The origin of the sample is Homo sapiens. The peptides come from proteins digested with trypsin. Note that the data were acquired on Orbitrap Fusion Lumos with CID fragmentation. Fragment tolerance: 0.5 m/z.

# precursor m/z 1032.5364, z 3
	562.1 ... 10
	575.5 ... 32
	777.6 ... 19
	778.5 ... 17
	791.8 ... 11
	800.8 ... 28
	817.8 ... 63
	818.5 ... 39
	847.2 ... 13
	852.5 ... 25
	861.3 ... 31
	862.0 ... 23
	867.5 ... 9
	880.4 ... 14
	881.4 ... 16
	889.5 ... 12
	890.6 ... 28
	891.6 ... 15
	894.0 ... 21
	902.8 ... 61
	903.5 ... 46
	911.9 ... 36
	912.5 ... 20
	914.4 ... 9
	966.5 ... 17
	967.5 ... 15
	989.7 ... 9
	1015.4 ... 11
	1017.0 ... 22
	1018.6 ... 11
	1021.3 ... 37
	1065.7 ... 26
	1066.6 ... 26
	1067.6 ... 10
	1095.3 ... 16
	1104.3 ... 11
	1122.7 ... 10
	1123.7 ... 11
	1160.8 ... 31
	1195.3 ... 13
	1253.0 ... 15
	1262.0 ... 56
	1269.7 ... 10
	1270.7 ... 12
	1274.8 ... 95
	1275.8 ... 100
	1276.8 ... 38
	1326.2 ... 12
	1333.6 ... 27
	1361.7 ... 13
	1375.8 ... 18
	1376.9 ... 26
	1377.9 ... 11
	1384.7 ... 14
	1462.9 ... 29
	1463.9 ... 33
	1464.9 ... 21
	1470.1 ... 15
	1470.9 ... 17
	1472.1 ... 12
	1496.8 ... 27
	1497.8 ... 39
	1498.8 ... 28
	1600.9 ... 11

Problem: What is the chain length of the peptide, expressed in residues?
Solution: Residues: 25.

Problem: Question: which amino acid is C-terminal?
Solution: It is lysine (K).

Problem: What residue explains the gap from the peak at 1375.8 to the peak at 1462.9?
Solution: Observed difference: 87.1. Matching residue: serine (S). Residue mass: 87.0.

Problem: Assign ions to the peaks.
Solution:
575.5	y3
777.6	y5
890.6	y6
989.7	y7
1274.8	y10
1375.8	y11
1462.9	y12
800.8	y13²⁺
914.4	y16²⁺
867.5	b5
966.5	b6
1122.7	b8
1269.7	b9
1496.8	b12
817.8	b13²⁺
861.3	b14²⁺
911.9	b15²⁺
1065.7	b7 or y19²⁺
891.6	y6 isotope

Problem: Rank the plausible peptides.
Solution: (tmt)-SDFQC(cam)VVGFGGIHSTPSTVLSDQAK(tmt) (very strong, 99%)

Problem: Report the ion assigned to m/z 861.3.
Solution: Ion b14²⁺ is the peak at m/z 861.3: the first 14 residues (SDFQCVVGFGGIHS), charge 2+.

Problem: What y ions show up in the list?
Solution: y3, y5, y6, y7, y10, y11, y12, y13 and y16.

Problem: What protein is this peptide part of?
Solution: Kelch-like protein 22 (KLHL22, Q53GT1), residues 295 to 319.

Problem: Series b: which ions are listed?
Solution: b5, b6, b8, b9, b12, b13, b14 and b15.